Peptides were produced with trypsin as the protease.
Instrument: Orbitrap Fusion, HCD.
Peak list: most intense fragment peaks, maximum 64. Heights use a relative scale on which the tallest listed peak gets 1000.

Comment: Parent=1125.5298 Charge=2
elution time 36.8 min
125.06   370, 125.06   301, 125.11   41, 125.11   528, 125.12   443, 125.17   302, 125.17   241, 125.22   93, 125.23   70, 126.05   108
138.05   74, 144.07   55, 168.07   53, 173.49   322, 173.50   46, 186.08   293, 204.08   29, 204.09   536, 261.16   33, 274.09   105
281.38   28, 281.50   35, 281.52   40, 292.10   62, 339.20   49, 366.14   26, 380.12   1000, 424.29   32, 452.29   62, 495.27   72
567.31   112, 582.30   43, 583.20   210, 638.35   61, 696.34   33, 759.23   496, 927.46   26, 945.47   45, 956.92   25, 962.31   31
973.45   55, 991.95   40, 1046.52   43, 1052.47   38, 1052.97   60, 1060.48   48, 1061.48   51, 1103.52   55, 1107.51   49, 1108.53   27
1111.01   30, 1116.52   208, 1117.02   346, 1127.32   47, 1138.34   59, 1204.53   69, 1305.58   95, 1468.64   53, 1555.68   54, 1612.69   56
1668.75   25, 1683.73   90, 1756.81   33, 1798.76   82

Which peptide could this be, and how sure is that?
GPLAIDAGSYTGSSGGYNSPHNK, probability 98%

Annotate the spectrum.
261.16 is y2, 495.27 is y4, 582.30 is y5, 696.34 is y6, 973.45 is y9, 1060.48 is y10, 1204.53 is y12, 1305.58 is y13, 1468.64 is y14, 1555.68 is y15, 1612.69 is y16, 1683.73 is y17, 1798.76 is y18, 991.95 is y20 2+, 339.20 is b4, 452.29 is b5, 567.31 is b6, 638.35 is b7, 945.47 is b10, 1046.52 is b11, 1668.75 is b18, 1052.47 is b22 2+, 927.46 is b10-H2O, 424.29 is a5, 1116.52 is prec-H2O 2+, 1117.02 is prec-NH3 2+, 1052.97 is b22 2+ isotope, 1061.48 is y10 isotope